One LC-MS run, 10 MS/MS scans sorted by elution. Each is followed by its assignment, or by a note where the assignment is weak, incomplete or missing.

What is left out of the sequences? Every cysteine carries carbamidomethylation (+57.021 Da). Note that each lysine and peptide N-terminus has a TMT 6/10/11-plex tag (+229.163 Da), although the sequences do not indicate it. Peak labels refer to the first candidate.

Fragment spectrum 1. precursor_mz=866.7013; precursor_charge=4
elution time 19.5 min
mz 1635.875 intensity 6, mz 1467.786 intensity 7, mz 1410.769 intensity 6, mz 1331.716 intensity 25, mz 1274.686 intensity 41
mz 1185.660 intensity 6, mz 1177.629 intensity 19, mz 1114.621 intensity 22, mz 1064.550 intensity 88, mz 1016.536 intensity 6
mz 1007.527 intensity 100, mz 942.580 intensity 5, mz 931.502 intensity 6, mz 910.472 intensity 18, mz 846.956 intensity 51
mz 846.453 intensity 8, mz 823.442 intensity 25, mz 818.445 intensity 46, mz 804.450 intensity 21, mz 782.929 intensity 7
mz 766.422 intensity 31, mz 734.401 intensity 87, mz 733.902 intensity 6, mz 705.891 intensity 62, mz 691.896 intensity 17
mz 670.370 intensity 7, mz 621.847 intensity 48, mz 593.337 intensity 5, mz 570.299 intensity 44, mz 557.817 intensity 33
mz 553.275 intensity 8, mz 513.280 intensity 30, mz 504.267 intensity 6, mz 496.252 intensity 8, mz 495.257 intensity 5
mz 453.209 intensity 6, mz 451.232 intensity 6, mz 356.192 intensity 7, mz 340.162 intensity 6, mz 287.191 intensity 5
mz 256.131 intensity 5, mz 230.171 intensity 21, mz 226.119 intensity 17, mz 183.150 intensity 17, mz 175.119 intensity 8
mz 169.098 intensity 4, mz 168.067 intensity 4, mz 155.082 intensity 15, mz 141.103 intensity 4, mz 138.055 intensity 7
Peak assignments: y1 (175.12); y5 (513.28); y6 (570.30); y8 (766.42); y9 (823.44); y10 (910.47); y11 (1007.53); y11²⁺ (504.27); y12 (1064.55); y13 (1177.63); y14 (1274.69); y15 (1331.72); b1 (287.19); b6 (942.58); b8 (1114.62); b8²⁺ (557.82); b9 (1185.66); b9²⁺ (593.34); b10²⁺ (621.85); b11²⁺ (670.37); b12 (1410.77); b12²⁺ (705.89); b13 (1467.79); b13²⁺ (734.40); b14²⁺ (782.93); b15 (1635.88); b15²⁺ (818.45); b16²⁺ (846.96); b20²⁺ (1016.54); y5-NH3 (496.25); y6-NH3 (553.28); y11-H2O²⁺ (495.26); int(PA-CO) (141.10); int(GP) (155.08); int(PA) (169.10); int(AGP) (226.12); int(TGP) (256.13); int(PAGN) (340.16); int(PAGPAG) (451.23); intact tag (230.17)
Match: GP[Oxidation]AGGKGDAGPAGPAGPAGNTGPLGPSGPVGPP[Oxidation]GAR
Confidence in the match: more likely than not

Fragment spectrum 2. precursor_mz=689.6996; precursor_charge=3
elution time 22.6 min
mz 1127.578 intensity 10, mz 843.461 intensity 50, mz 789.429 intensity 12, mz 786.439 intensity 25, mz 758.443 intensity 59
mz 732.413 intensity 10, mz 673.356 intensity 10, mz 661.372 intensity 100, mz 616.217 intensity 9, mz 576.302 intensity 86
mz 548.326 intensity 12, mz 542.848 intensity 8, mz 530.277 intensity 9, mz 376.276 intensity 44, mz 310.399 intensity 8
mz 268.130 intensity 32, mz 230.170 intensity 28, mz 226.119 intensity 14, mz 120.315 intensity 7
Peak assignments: y1 (376.28); y3 (548.33); y4 (661.37); y5 (732.41); y6 (789.43); b4 (576.30); b5 (673.36); b6 (786.44); b7 (843.46); a6 (758.44); int(GPA) (226.12); int(GPP[Oxidation]) (268.13); intact tag (230.17)
Match: GMTGPIGPP[Oxidation]GPAGAP[Oxidation]GDK
Confidence in the match: more likely than not

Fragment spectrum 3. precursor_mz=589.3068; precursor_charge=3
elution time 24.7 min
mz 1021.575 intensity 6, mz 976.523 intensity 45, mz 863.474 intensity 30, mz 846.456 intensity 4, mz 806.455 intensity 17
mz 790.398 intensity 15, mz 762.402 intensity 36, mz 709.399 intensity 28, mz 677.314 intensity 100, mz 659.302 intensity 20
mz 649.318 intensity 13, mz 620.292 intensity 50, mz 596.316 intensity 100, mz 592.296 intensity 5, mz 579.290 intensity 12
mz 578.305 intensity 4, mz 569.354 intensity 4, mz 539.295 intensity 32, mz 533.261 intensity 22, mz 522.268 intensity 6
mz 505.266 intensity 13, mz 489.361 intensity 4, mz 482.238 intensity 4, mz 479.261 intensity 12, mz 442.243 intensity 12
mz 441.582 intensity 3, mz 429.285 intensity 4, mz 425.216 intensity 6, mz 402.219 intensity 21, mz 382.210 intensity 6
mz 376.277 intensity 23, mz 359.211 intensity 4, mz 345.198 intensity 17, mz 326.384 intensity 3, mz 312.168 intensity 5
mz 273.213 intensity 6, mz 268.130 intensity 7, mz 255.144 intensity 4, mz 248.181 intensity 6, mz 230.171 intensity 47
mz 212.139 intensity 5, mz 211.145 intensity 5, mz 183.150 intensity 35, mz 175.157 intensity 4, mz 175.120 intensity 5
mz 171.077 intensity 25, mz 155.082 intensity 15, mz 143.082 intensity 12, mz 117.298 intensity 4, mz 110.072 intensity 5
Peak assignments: y1 (175.12); y4 (442.24); y5 (539.30); y6 (596.32); y7 (709.40); y8 (806.46); y9 (863.47); y10 (976.52); b1 (345.20); b2 (402.22); b3 (533.26); b4 (620.29); b5 (677.31); b6 (790.40); y2-NH3 (255.14); y3-NH3 (312.17); y4-NH3 (425.22); y5-NH3 (522.27); y6-NH3 (579.29); y9-NH3 (846.46); b5-H2O (659.30); a3 (505.27); a4 (592.30); a5 (649.32); a6 (762.40); int(P[Oxidation]G-CO) (143.08); int(GP) (155.08); int(P[Oxidation]G) (171.08); int(PI-CO) (183.15); int(PI) (211.15); int(P[Oxidation]GP) (268.13); intact tag (230.17)
Match: DGMSGLP[Oxidation]GPIGPP[Oxidation]GPR
Confidence in the match: more likely than not

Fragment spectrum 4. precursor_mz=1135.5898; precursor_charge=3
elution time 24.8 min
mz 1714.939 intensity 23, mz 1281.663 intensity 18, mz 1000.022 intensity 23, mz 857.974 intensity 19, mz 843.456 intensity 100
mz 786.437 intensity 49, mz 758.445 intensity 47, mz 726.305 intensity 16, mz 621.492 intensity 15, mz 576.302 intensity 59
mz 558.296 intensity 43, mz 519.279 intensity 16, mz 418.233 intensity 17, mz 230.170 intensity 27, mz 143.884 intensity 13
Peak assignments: y6 (558.30); y19²⁺ (1000.02); y26²⁺ (1281.66); b2 (418.23); b3 (519.28); b4 (576.30); b6 (786.44); b7 (843.46); a6 (758.45); intact tag (230.17)
Match: GMTGPIGPP[Oxidation]GPAGAP[Oxidation]GDKGESGAQGLVGPTGAR
Confidence in the match: less likely

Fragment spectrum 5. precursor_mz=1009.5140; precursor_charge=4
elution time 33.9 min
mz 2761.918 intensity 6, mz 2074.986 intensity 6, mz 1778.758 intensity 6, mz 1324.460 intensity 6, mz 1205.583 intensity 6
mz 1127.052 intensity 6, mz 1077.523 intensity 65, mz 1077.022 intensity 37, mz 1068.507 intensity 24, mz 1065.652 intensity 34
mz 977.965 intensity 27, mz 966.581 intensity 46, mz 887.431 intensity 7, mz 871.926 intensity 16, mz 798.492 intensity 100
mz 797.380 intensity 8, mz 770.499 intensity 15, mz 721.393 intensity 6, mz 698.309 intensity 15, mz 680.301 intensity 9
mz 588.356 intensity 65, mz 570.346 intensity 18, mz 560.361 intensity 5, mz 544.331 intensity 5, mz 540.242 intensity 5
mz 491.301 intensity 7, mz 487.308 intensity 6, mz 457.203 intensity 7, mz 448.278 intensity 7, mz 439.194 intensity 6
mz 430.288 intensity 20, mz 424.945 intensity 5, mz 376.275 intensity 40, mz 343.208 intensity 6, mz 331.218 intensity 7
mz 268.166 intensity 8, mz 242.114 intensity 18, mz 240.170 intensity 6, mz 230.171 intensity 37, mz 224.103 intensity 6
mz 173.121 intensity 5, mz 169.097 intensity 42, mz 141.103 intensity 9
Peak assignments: y1 (376.28); y2 (491.30); y4 (721.39); y7 (1068.51); y11²⁺ (871.93); y13²⁺ (977.97); y15²⁺ (1077.02); y18²⁺ (1205.58); b1 (331.22); b2 (430.29); b3 (487.31); b4 (588.36); b6 (798.49); b8 (966.58); b9 (1065.65); b4-H2O (570.35); a4 (560.36); a6 (770.50); int(PA-CO) (141.10); int(PA) (169.10); int(PGS-H2O) (224.10); int(PGS) (242.11); int(PAV) (268.17); int(PDKDSD) (887.43); intact tag (230.17); y15²⁺ M+1 (1077.52)
Match: TVGTPIPAVPGSTN[Deamidated]TGTVPTPDKDSDSMETEDK picked at isotope +2
Confidence in the match: about even
Next best: TVGTPIPAVPGSTNTGTVPTPDKDSDSMETEDK picked at isotope +3 [about even]
A deamidated peptide is hard to tell from a heavier isotope of the unmodified one.

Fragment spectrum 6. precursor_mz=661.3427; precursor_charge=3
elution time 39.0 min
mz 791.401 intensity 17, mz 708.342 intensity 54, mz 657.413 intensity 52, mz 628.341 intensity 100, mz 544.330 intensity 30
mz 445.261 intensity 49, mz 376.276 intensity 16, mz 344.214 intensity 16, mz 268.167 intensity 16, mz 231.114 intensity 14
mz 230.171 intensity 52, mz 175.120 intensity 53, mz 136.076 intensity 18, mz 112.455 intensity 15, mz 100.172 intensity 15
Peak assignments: y1 (175.12); y6 (628.34); y7 (791.40); b1 (344.21); b2 (445.26); b3 (544.33); b4 (657.41); int(PGI) (268.17); imm Y (136.08); intact tag (230.17)
Match: NTVLSGGTTMYPGIADR
Confidence in the match: highly likely

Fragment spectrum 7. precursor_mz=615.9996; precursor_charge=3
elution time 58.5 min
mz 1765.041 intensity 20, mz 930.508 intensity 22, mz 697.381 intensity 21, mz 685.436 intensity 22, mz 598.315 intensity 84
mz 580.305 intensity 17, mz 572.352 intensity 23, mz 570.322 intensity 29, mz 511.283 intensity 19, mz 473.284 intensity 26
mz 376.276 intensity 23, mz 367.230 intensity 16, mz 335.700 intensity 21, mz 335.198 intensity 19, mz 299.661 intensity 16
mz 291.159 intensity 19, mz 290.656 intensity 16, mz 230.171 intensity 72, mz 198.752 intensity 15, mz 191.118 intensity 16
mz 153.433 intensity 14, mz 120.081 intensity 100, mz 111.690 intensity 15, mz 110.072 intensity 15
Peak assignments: y4 (473.28); y5 (572.35); y6 (685.44); b1 (367.23); b3 (511.28); b4 (598.32); b4²⁺ (299.66); b5 (697.38); b4-H2O (580.31); b4-H2O²⁺ (290.66); a4 (570.32); imm H (110.07); imm F (120.08); intact tag (230.17); b4-H2O²⁺ M+1 (291.16)
Match: HSGSVAFDEIVNIAR picked at isotope +2
Confidence in the match: almost certain

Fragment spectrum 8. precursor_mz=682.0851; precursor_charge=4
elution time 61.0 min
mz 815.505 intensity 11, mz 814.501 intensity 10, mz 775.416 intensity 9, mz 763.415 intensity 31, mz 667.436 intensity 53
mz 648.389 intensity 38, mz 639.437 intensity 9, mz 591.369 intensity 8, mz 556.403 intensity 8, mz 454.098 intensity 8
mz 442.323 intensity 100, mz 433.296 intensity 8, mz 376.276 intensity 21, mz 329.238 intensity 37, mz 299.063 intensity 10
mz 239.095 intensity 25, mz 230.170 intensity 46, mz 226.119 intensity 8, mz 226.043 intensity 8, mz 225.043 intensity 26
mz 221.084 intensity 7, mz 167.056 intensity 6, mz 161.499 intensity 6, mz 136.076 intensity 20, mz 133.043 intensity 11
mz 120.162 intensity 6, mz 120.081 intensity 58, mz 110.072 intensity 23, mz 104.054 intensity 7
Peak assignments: y1 (376.28); y2 (433.30); y4 (591.37); y5 (648.39); y6 (763.42); b1 (329.24); b2 (442.32); b4 (667.44); b5 (814.50); a4 (639.44); int(PQ) (226.12); imm M (104.05); imm H (110.07); imm F (120.08); imm C(cam) (133.04); intact tag (230.17); b5 M+1 (815.51)
Match: VIPQFMCQGGDFTNHN[Deamidated]GTGGK picked at isotope +1
Confidence in the match: highly likely

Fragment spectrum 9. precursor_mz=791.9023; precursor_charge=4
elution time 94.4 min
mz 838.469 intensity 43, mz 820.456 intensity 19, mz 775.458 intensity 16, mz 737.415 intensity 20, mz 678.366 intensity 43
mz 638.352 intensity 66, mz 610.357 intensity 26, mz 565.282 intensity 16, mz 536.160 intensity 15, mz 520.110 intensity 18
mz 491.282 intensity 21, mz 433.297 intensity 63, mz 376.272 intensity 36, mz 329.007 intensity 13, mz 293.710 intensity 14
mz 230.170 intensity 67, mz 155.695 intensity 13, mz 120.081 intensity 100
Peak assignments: y1 (376.27); y2 (433.30); b3 (491.28); b4 (638.35); b5 (737.42); b6 (838.47); b6-H2O (820.46); a4 (610.36); imm F (120.08); intact tag (230.17)
Match: GFGFVTFENPDDAKDALEGM[Oxidation]N[Deamidated]GK picked at isotope +1
Confidence in the match: about even
Next best: GFGFVTFENPDDAKDALEGM[Oxidation]NGK picked at isotope +2 [less likely]; GFGFVTFENP[Oxidation]DDAKDALEGMNGK picked at isotope +2 [less likely]

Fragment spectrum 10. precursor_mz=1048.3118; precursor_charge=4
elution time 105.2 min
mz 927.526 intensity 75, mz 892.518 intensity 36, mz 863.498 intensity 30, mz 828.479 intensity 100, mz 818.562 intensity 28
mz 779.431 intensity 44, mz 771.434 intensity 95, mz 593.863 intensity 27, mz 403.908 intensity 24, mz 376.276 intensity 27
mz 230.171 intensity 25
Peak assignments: y1 (376.28); y5 (779.43); y6 (892.52); b7²⁺ (593.86); b10²⁺ (771.43); b12²⁺ (863.50); b13²⁺ (927.53); intact tag (230.17)
Match: NSKPVTTPEEIAQVATISAN[Deamidated]GDTEVGNIISNAMK picked at isotope +2
Confidence in the match: about even
Next best: NSKPVTTPEEIAQVATISANGDTEVGNIISNAMK picked at isotope +3 [less likely]; NSKPVTTPEEIAQVATISANGDTEVGN[Deamidated]IISNAMK picked at isotope +2 [less likely]
A deamidated peptide is hard to tell from a heavier isotope of the unmodified one.

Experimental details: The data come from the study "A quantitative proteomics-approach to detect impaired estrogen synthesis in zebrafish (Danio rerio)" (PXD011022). The material is from Danio rerio. Recorded for this sample: material: testis; time: 21 days exposure. The sample was digested using trypsin. Instrument used: Q Exactive.